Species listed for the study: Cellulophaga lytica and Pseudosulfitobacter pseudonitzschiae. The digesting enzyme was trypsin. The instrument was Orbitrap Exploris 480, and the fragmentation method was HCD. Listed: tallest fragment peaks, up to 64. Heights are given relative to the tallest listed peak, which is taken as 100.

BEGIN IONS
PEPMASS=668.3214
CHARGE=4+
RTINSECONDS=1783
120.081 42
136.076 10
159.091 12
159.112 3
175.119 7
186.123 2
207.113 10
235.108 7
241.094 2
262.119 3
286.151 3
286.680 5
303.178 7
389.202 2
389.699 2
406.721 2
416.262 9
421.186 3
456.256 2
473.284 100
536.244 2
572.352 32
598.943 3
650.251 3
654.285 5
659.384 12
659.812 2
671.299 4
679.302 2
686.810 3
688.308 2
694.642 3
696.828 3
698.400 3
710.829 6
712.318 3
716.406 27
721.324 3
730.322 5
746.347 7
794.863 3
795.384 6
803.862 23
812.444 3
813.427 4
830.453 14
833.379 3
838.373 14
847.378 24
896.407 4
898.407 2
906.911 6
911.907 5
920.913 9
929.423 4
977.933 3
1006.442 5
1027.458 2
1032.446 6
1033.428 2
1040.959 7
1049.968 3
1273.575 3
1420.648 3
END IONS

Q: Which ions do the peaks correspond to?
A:
y1	175.119
y2	303.178
y3	416.262
y4	473.284
y5	572.352
y5^2	286.680
y6	659.384
y7	716.406
y8	830.453
b2	235.108
b3	421.186
b5	650.251
b10^2	654.285
b11	1420.648
b11^2	710.829
b12^2	746.347
b13^2	803.862
b13^3	536.244
b14^2	847.378
b15^2	920.913
b16^2	977.933
b17^2	1006.442
b17^3	671.299
b18^2	1049.968
y2-NH3	286.151
y4-NH3	456.256
y7-H2O	698.400
y8-H2O	812.444
y8-NH3	813.427
y8-H2O^2	406.721
y15-H2O^2	795.384
b13-H2O^2	794.863
b14-H2O^2	838.373
b15-H2O^2	911.907
b18-H2O^2	1040.959
a2	207.113
int. FN	262.119
imm F	120.081
imm Y	136.076
imm W	159.091

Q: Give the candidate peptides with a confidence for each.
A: YAWNDKERDEIADSFNGSVGIQR
Confidence: 99%

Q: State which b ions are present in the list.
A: b2, b3, b5, b10, b11, b12, b13, b14, b15, b16, b17 and b18.

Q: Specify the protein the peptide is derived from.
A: DNA gyrase subunit B (gyrB, F0RGC0, Cellulophaga lytica), residues 559 to 581.

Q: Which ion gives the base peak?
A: The ion y4 accounts for m/z 473.284: the last 4 residues (GIQR), charge 1+.

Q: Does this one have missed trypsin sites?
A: Cleavage was missed after K6 and R8, for a total of 2.